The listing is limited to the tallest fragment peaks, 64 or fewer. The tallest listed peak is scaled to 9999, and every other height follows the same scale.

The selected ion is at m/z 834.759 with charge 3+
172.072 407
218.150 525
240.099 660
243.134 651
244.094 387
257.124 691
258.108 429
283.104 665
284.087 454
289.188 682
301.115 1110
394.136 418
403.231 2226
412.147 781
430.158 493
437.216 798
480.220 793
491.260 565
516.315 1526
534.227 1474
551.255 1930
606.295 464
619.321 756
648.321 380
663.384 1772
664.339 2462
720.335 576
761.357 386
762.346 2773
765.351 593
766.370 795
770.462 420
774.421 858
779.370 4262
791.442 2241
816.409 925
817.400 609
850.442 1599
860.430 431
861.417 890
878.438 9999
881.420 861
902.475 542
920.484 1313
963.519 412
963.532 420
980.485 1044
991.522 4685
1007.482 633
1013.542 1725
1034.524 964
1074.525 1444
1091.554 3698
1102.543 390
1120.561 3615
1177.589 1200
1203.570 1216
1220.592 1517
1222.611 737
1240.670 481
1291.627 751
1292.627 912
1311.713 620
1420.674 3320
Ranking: not identified
Precursor neutral mass: 2501.255 Da

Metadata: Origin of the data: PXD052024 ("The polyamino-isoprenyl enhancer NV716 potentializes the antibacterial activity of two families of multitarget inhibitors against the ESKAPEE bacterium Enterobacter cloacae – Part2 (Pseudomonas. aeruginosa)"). Derived from Pseudomonas aeruginosa BWHPSA046. Lysate (1 mg/mL) incubated with CyC32yne 200 µM or DMSO overnight; click reaction with desthiobiotin-PEG3-azide; acetone precipitation; streptavidin enrichment; in-gel trypsin digestion; nanoLC-MS/MS on Q Exactive Plus (HCD). Experimental condition: strain: PAO1; material: total cell lysate; extract: streptavidin enrichment of desthiobiotin-clicked proteins. Digestion was done with trypsin. Analysis was carried out on Q Exactive Plus. Where isotope peaks gave a fragment's charge, it was converted to its singly charged m/z.